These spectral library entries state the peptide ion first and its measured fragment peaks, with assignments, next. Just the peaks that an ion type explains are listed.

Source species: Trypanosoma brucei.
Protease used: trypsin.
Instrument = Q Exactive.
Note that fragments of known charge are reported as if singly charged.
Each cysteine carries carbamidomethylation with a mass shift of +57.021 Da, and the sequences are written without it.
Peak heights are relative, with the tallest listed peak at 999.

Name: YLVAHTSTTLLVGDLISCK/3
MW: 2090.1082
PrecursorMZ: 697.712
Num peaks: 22
110.072 93 imm(H)
129.103 211 y1-H2O
130.087 93 y1-NH3
136.076 318 imm(Y)
147.113 190 y1
185.165 142 internal LV-CO
213.160 85 internal LV
249.160 120 a2
277.155 85 b2
307.144 166 y2
394.176 504 y3
507.260 159 y4
620.345 182 y5
735.372 135 y6
792.394 999 y7
891.461 486 y8
956.487 350 b9-H2O
974.492 210 b9
1004.547 145 y9
1069.568 284 b10-H2O
1087.582 313 b10
1200.669 186 b11
Estimated confidence: 99%

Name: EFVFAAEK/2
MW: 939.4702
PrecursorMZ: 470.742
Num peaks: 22
102.056 105 a1
120.081 999 imm(F)
129.103 287 y1-H2O
130.087 137 y1-NH3
143.082 66 internal AA
147.113 283 y1
201.087 66 internal AE
219.114 129 internal FA
219.149 137 internal FV-CO
247.145 93 internal FV
249.124 464 a2
258.145 185 y2-H2O
259.108 102 b2-H2O
276.156 190 y2
277.119 115 b2
290.150 124 internal FAA
318.182 87 internal VFA
347.193 375 y3
358.175 110 b3-H2O
418.231 625 y4
565.299 988 y5
664.368 438 y6
Estimated confidence: 99%